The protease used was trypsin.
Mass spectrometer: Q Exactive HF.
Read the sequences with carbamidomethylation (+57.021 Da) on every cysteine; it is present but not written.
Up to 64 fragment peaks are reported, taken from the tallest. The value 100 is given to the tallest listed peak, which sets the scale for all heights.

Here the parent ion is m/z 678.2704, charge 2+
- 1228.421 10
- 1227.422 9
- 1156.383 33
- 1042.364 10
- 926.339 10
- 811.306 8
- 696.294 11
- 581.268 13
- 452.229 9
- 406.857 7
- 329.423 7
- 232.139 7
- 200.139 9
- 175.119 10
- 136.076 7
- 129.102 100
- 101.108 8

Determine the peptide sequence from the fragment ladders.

The precursor appears at m/z 678.2704 with charge 2+; its neutral mass is 1354.526 Da.

The y series goes from the C-terminus, and its starting value is water plus a proton (19.018):
y1 175.119: +156.101 = R
y2 232.139: +57.020 = G
y4 452.229: +220.090 = a gap that fits G + Y (order open)
y5 581.268: +129.039 = E
y6 696.294: +115.026 = D
y7 811.306: +115.012 = D
y8 926.339: +115.033 = D
y10 1156.383: +230.044 = a mass that would fit D + D
y11 1227.422: +71.039 = A
From the end of the y ladder to the whole peptide (MH+): 128.11 = K

Combined: KA[gap 230.044]DDDE[gap 220.090]GR. These steps give only the mass of each gap.

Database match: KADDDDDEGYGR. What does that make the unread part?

230.044: DD, 230.054 by calculation
220.090: GY, 220.085 by calculation
The whole peptide comes to 1354.527 Da, against 1354.526 measured.

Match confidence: high
Matched peaks: y1 175.119; y2 232.139; y4 452.229; y5 581.268; y6 696.294; y7 811.306; y8 926.339; y10 1156.383; y11 1227.422; b2 200.139; a1 101.108; immonium Y 136.076; y11 13C 1228.421